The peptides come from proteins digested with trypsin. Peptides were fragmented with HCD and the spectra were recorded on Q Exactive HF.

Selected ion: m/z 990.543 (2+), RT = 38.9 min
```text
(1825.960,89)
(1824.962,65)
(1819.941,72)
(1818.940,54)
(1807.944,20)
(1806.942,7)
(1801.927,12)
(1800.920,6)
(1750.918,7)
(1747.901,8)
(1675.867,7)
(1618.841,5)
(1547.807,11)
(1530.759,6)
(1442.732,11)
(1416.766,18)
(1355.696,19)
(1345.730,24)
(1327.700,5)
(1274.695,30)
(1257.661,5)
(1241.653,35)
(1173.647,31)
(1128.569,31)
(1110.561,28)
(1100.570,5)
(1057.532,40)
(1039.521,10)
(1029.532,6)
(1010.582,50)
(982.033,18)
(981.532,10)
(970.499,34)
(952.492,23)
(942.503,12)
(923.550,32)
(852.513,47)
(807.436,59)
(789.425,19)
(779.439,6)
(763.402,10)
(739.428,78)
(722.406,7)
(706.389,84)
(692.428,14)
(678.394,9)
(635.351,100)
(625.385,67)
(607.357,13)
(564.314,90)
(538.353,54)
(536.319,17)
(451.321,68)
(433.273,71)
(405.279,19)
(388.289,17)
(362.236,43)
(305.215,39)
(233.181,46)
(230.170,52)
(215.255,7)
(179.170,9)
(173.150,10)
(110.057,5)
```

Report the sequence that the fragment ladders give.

For precursor m/z 990.543 and charge 2+: neutral mass 1979.071 Da.

y series, C-terminal end first, starting from the mass of water plus a proton (19.018):
y1 451.321: +432.303 = K(+304.21)
y2 538.353: +87.032 = S
y3 625.385: +87.032 = S
y4 739.428: +114.043 = N
y5 852.513: +113.085 = L/I
y6 923.550: +71.037 = A
y7 1010.582: +87.032 = S
y8 1173.647: +163.065 = Y
y9 1274.695: +101.048 = T
y10 1345.730: +71.035 = A
y11 1416.766: +71.036 = A
y12 1547.807: +131.041 = M
y13 1618.841: +71.034 = A
Subtracting the last y ion from MH+: 361.24 = G with the terminal +304.21

From a start of one proton (1.007), the b ions read from the N-terminal end:
b1 362.236: +361.229 = G with the terminal +304.21
b2 433.273: +71.037 = A
b3 564.314: +131.041 = M
b4 635.351: +71.037 = A
b5 706.389: +71.038 = A
b6 807.436: +101.047 = T
b7 970.499: +163.063 = Y
b8 1057.532: +87.033 = S
b9 1128.569: +71.037 = A
b10 1241.653: +113.084 = L/I
b11 1355.696: +114.043 = N
b12 1442.732: +87.036 = S
The whole peptide (MH+ - H2O) lies 519.34 above the last b ion, matching a gap (could be K(+304.21) + S, in either order)

We match the spectrum to (+304.21)-GAMAATYSALNSSK(+304.21), calculated mass 1979.064 Da. The mass differences alone cannot distinguish L from I.

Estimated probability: 0.99
What each peak is:
451.321 → y1
538.353 → y2
625.385 → y3
739.428 → y4
852.513 → y5
923.550 → y6
1010.582 → y7
1173.647 → y8
1274.695 → y9
1345.730 → y10
1416.766 → y11
1547.807 → y12
1618.841 → y13
362.236 → b1
433.273 → b2
564.314 → b3
635.351 → b4
706.389 → b5
807.436 → b6
970.499 → b7
1057.532 → b8
1128.569 → b9
1241.653 → b10
1355.696 → b11
1442.732 → b12
722.406 → y4-17
1257.661 → y9-17
789.425 → b6-18
952.492 → b7-18
1039.521 → b8-18
1110.561 → b9-18
405.279 → a2
536.319 → a3
607.357 → a4
678.394 → a5
779.439 → a6
942.503 → a7
1029.532 → a8
1100.570 → a9
1327.700 → a11
981.532 → precursor-18^2
982.033 → precursor-17^2
305.215 → whole tag